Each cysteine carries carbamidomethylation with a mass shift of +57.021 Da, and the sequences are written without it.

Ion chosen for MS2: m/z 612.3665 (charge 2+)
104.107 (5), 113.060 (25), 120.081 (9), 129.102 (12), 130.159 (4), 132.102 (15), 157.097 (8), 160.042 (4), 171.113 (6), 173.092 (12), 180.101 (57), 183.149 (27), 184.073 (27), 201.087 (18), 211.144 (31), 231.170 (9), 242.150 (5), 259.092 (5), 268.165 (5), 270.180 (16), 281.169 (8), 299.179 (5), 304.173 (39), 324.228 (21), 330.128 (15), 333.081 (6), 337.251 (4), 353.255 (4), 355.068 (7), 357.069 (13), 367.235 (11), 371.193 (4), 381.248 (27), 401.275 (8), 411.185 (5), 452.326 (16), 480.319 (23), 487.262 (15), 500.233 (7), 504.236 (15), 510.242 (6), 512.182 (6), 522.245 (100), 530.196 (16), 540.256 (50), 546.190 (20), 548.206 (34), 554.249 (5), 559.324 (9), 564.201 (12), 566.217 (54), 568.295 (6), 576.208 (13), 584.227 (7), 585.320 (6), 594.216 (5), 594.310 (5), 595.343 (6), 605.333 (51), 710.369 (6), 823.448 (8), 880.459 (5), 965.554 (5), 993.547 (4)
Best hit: AEELGLPILGVL
Probability: 90%
Modified residues: none | Molecular formula: C57H98N12O17 | Measured neutral mass: 1222.718 Da
Assignments: y1 (132.102); y2 (231.170); y4 (401.275); b2 (201.087); b3 (330.128); b5 (500.233); b7 (710.369); b8 (823.448); b10 (993.547); y3-H2O (270.180); a2 (173.092)

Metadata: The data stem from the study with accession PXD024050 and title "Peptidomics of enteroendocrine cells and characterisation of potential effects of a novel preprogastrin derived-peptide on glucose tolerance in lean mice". Sample origin: Mus musculus. Which protease was used? None; the peptides were measured undigested. For these measurements the instrument was Q Exactive.